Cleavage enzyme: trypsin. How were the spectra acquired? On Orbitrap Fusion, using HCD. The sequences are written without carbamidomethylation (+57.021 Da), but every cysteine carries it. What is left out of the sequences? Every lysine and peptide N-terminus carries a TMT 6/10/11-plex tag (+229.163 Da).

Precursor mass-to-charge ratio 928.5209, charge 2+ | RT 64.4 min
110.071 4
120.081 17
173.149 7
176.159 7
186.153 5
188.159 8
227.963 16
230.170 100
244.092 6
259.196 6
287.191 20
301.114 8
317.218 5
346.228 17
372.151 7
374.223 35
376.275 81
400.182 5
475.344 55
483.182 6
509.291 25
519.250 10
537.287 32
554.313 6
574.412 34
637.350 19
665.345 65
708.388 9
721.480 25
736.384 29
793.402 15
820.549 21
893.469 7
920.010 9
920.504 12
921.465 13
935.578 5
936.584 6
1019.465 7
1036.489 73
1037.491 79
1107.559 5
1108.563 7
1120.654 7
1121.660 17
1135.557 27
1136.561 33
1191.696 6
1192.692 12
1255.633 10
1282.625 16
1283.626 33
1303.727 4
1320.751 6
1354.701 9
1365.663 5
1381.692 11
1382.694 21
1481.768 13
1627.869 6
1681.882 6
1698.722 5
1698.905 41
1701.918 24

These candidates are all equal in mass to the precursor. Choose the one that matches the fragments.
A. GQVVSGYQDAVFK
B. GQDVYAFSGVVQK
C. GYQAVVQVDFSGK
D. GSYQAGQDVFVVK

Selected: D, GSYQAGQDVFVVK. Matched b and y ions by option: 3 for A, 2 for B, 2 for C and 19 for D.

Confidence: 99%
Assigned peaks:
| m/z | ion |
|---|---|
| 230.170 | intact tag |
| 376.275 | y1 |
| 1037.491 | b8 M+1 |
| 1036.489 | b8 |
| 665.345 | b4 |
| 475.344 | y2 |
| 374.223 | b2 |
| 574.412 | y3 |
| 1136.561 | b9 M+1 |
| 537.287 | b3 |
| 736.384 | b5 |
| 1135.557 | b9 |
| 721.480 | y4 |
| 509.291 | a3 |
| 820.549 | y5 |
| 287.191 | b1 |
| 637.350 | a4 |
| 120.081 | immonium F |
| 346.228 | a2 |
| 1282.625 | b10 |
| 793.402 | b6 |
| 921.465 | b7 |
| 920.504 | p-NH3^2 M+1 |
| 1381.692 | b11 |
| 708.388 | a5 |
| 920.010 | p-NH3^2 |
| 301.114 | int(GQD) |
| 1120.654 | y8 |
| 1019.465 | b8-NH3 |
| 372.151 | int(AGQD) |
| 1108.563 | a9 M+1 |
| 893.469 | a7 |
| 1191.696 | y9 |
| 259.196 | a1 |
| 244.092 | int(QD) |
| 400.182 | int(GQDV) |
| 1107.559 | a9 |
| 935.578 | y6 |